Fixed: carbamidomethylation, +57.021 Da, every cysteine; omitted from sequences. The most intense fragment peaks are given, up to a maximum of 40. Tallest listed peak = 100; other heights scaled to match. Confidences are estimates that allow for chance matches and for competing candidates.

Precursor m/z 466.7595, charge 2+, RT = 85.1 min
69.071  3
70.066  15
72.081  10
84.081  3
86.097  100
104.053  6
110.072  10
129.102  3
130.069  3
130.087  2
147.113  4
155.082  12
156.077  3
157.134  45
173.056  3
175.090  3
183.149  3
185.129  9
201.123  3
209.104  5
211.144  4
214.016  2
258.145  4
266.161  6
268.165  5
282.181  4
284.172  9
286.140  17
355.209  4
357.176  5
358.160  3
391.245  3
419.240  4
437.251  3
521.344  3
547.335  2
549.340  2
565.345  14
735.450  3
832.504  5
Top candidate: MALEDLIK 0.60
Peaks accounted for:
ion	m/z
L/I immonium	86.097
M immonium	104.053
y1	147.113
a2	175.090
y1-H2O	129.102
K-NH3 immonium	84.081
int. LED	358.160
y1-NH3	130.087

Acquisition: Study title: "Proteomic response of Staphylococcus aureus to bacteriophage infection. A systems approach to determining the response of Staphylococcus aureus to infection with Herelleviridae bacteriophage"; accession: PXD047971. Organism: Staphylococcus aureus. The sample: strain: SA191REV (sequence type 239); material: cells; medium: LB. Cleaved with trypsin. MS/MS acquired on Q Exactive HF.